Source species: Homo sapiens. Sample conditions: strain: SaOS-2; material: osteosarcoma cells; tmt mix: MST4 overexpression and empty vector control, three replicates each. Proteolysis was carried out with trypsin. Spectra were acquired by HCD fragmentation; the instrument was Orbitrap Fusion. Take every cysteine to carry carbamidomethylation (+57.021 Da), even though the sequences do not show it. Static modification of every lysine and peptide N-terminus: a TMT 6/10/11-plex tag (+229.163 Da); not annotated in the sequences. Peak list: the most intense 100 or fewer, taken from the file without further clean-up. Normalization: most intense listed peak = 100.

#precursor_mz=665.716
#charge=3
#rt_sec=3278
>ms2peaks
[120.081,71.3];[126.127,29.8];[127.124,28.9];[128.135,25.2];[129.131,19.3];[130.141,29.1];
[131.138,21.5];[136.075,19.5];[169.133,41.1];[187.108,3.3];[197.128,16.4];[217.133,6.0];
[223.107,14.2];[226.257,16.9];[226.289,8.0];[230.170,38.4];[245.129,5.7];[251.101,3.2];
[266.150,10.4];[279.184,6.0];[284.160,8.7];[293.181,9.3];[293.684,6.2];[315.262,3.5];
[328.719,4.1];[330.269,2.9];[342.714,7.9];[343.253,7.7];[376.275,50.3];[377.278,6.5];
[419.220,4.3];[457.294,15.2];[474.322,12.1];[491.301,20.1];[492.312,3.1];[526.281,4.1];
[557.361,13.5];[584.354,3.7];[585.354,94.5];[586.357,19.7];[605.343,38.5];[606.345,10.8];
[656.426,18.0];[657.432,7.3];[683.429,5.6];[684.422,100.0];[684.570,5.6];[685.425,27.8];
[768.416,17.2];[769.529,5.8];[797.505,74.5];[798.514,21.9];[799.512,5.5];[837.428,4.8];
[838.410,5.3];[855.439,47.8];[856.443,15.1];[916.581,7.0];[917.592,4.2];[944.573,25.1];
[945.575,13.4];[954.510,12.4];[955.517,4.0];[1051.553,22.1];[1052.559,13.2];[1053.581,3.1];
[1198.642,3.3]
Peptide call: LNQVIFPVSYNDK 99%
PTMs: only the fixed ones
Formula: C87[13C]8H149N19[15N]2O25
Calculated monoisotopic mass: 1994.1243 Da
Explained intensity: 90%
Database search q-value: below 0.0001
Protein's organism: Homo sapiens
Residues whose order the peaks leave open: S9-Y10
Peak identities: 120.08 imm. F, 126.13 reporter, 127.12 reporter, 128.14 reporter, 129.13 reporter, 130.14 reporter, 131.14 reporter, 136.08 imm. Y, 169.13 PV-28 internal, 187.11 VS internal, 197.13 PV internal, 217.13 FP-28 internal, 223.11 SY-28 internal, 230.17 tag ion, 245.13 FP internal, 251.10 SY internal, 266.15 PVS-18 internal, 284.16 PVS internal, 315.26 a1, 343.25 b1, 376.28 y1, 377.28 y1 13C, 419.22 y5-18(2+), 457.29 b2, 491.30 y2, 526.28 y7(2+), 557.36 a3, 585.35 b3, 586.36 b3 13C, 605.34 y3, 606.35 y3 13C, 656.43 a4, 657.43 a4 13C, 684.42 b4, 685.43 b4 13C, 797.51 b5, 798.51 b5 13C, 799.51 b5 13C2, 837.43 y5-18, 838.41 y5-17, 855.44 y5, 856.44 y5 13C, 916.58 a6, 917.59 a6 13C, 944.57 b6, 945.58 b6 13C, 954.51 y6, 955.52 y6 13C, 1051.55 y7, 1052.56 y7 13C